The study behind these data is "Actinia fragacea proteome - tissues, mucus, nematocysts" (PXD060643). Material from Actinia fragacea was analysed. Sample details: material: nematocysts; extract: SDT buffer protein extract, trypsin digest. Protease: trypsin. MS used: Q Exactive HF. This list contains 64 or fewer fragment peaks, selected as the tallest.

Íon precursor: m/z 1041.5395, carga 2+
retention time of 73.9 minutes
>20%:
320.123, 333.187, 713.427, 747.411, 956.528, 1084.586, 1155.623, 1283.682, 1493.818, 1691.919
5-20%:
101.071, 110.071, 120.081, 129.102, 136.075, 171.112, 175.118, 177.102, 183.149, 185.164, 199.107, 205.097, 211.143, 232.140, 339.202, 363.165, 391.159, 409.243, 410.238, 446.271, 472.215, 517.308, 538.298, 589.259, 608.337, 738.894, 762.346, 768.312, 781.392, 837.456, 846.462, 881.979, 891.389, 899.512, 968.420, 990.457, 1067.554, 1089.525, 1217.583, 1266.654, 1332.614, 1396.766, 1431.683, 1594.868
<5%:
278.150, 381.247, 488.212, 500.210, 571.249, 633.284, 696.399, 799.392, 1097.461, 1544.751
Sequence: GFDAPTPIQAQGWPVALTGR
Estimated confidence: 0.99
Formula: C95H144N26O27
Calculated mass: 2081.0694 Da
Precursor mass error: -2.4 ppm
Matched intensity: 86%
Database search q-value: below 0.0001
Peak identities: 175.12 = y1, 232.14 = y2, 333.19 = y3, 446.27 = y4, 517.31 = y5, 713.43 = y7, 899.51 = y8, 956.53 = y9, 1084.59 = y10, 1155.62 = y11, 1283.68 = y12, 1396.77 = y13, 1493.82 = y14, 747.41 = y14²⁺, 1594.87 = y15, 1691.92 = y16, 846.46 = y16²⁺, 881.98 = y17²⁺, 205.10 = b2, 320.12 = b3, 391.16 = b4, 488.21 = b5, 589.26 = b6, 799.39 = b8, 696.40 = y7-NH3, 1067.55 = y10-NH3, 1266.65 = y12-NH3, 738.89 = y14-NH3²⁺, 837.46 = y16-H2O²⁺, 571.25 = b6-H2O, 781.39 = b8-H2O, 177.10 = a2, 363.17 = a4, 171.11 = int. VA, 183.15 = int. PI-CO, 199.11 = int. PT, 211.14 = int. PI, 339.20 = int. PIQ, 381.25 = int. PVAL, 409.24 = int. PTPI, 410.24 = int. PIQA, 538.30 = int. PIQAQ, 608.34 = int. PTPIQA, 101.07 = Imm-Q, 120.08 = Imm-F
Likely co-fragmented peptide: YSDATLVDQVVEADSQWR (2+, m/z 1041.49): 762.35 = y6, 891.39 = y7, 990.46 = y8, 1089.53 = y9, 1217.58 = y10, 1332.61 = y11, 1431.68 = y12